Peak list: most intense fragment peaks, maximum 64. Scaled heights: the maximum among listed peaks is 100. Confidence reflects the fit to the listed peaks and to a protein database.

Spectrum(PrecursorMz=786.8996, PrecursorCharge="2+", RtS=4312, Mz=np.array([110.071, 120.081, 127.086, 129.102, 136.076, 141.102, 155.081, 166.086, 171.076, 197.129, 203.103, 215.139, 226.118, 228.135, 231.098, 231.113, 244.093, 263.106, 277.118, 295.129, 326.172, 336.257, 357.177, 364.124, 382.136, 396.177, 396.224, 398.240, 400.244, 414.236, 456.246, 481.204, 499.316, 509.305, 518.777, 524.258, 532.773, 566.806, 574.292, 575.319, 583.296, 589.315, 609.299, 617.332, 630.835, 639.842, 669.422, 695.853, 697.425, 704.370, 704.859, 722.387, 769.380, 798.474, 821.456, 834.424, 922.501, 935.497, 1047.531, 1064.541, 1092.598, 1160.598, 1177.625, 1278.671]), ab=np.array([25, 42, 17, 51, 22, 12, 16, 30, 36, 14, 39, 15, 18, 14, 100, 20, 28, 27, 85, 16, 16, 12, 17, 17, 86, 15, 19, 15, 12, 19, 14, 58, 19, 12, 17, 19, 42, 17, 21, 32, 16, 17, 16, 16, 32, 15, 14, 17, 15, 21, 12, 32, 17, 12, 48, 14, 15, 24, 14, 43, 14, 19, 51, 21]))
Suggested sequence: DEHVKLVNELTEF
Estimated confidence: firm
Monoisotopic mass: 1571.7831 Da
Share of listed intensity explained: 64%
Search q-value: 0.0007
Species: Bos taurus
Observed mass: 1571.785 Da
Order taken from the database: D1-H3
Assignments: 110.071 [Imm-H], 120.081 [Imm-F], 166.086 [y1], 197.129 [int. LT-H2O], 203.103 [int. TE-CO], 215.139 [int. LT], 231.098 [int. TE], 244.093 [int. NE], 277.118 [y2-H2O], 295.129 [y2], 357.177 [int. NEL], 364.124 [b3-H2O], 382.136 [b3], 396.177 [y3], 456.246 [int. LVNE], 481.204 [b4], 524.258 [b9-NH3++], 532.773 [b9++], 589.315 [b10++], 609.299 [b5], 630.835 [b11-H2O++], 639.842 [b11++], 695.853 [b12-NH3++], 704.370 [b12++], 722.387 [b6], 821.456 [b7], 935.497 [b8], 1064.541 [b9], 1092.598 [y9], 1160.598 [b10-NH3], 1177.625 [b10], 1278.671 [b11]

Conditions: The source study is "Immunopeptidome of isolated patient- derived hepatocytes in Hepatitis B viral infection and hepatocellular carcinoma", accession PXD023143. Organism: Homo sapiens. Conditions of this sample: extract: HLA-I bound peptides (immunoprecipitation). The peptides went into the measurement without being digested by a protease. Spectra from Orbitrap Fusion Lumos, fragmentation method HCD.